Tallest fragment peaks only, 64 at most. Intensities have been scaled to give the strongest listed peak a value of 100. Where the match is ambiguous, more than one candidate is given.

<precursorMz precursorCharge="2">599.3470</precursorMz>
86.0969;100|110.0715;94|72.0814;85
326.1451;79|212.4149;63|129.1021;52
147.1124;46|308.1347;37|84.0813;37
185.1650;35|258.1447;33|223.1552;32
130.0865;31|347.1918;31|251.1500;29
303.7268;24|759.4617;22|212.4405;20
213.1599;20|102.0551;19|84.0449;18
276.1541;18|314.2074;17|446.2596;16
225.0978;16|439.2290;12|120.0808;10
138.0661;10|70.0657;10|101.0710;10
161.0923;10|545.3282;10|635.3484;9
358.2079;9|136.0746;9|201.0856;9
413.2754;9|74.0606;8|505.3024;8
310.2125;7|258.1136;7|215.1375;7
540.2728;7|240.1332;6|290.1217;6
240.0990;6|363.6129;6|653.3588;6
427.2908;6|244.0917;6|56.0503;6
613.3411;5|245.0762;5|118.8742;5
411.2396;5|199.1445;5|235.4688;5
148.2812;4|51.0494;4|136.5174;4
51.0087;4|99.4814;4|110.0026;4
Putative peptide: TSHITIVVAEK [confident]
Modified residues: none | Chemical formula: C53H92N14O17 | Theoretical neutral mass: 1196.6765 Da | Precursor error: +2.5 ppm | Share of listed intensity explained: 78% | Bond coverage: 9 of 10 | Observed mass: 1196.679 Da
Peak labels: 86.0969 = imm(L/I) | 110.0715 = imm(H) | 72.0814 = imm(V) | 326.1451 = b3 | 129.1021 = y1-18 | 147.1124 = y1 | 308.1347 = b3-18 | 84.0813 = imm(K-17) | 185.1650 = int. IV-28 | 258.1447 = y2-18 | 223.1552 = int. HI-28 | 130.0865 = y1-17 | 347.1918 = y3 | 251.1500 = int. HI | 759.4617 = y7 | 213.1599 = int. IV | 102.0551 = imm(E) | 84.0449 = imm(E-18) | 276.1541 = y2 | 314.2074 = int. TIV | 446.2596 = y4 | 225.0978 = int. SH | 439.2290 = b4 | 161.0923 = a2 | 545.3282 = y5 | 635.3484 = b6-18 | 201.0856 = int. AE | 413.2754 = int. TIVV | 74.0606 = a1 | 505.3024 = y9^2 | 215.1375 = int. IT | 540.2728 = b5 | 653.3588 = b6 | 427.2908 = int. ITIV | 199.1445 = int. VV

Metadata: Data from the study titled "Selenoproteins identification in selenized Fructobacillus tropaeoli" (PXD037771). Organism of origin: Fructobacillus tropaeoli. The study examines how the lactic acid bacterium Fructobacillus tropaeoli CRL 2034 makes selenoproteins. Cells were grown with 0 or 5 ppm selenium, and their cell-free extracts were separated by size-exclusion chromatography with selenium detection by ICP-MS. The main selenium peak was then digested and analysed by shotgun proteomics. The sample: strain: CRL 2034; material: cell-free extract; medium: MRSf; time: 24 h growth; extract: size-exclusion chromatography selenium peak fraction, trypsin digest. Enzymatic digestion was performed using trypsin. MS instrument: Q Exactive HF | fragmentation: HCD.